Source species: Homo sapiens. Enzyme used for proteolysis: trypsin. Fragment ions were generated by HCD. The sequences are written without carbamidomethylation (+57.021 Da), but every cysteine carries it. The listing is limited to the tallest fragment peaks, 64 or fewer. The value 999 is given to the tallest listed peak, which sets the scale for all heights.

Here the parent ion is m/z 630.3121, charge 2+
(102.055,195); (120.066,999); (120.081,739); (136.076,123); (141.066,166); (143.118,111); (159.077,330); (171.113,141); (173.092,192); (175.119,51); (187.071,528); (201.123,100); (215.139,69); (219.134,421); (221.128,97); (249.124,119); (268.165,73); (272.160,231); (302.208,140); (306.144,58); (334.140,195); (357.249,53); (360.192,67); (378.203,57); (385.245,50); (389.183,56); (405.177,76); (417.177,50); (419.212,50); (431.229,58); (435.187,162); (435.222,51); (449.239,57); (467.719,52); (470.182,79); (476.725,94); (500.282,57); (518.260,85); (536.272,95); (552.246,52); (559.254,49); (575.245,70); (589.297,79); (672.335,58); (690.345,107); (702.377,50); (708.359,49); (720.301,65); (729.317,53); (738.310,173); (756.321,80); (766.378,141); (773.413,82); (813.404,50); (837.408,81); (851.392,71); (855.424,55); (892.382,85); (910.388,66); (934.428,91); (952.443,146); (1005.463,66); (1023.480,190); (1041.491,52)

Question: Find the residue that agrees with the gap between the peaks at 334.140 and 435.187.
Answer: The gap is 101.047, which matches threonine (T), residue mass 101.048.

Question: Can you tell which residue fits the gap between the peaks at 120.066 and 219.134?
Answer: Here the gap is 99.068, a match for valine (V) with its residue mass of 99.068.

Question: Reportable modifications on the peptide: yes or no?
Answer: No modification to report.

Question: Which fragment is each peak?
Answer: 120.066 -> y1 +T; 219.134 -> y2 +V; 187.071 -> b2 +GE; 334.140 -> b3 +F; 435.187 -> b4 +T; 756.321 -> b7 +GTY; 1041.491 -> b10 +ITA; 102.055 -> y1-H2O; 201.123 -> y2-H2O; 272.160 -> y3-H2O; 417.177 -> b4-H2O; 575.245 -> b6-H2O; 738.310 -> b7-H2O; 851.392 -> b8-H2O; 952.443 -> b9-H2O; 1023.480 -> b10-H2O; 159.077 -> a2; 306.144 -> a3; 143.118 -> int(AV-CO); 171.113 -> int(AV); 173.092 -> int(TA); 215.139 -> int(IT); 221.128 -> int(FT-CO); 249.124 -> int(FT); 360.192 -> int(TYI-H2O); 378.203 -> int(TYI); 385.245 -> int(ITAV); 435.222 -> int(GTYI); 449.239 -> int(YITA); 120.081 -> imm(F); 136.076 -> imm(Y)

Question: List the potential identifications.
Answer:
  GEFTGTYITAVT (near certain)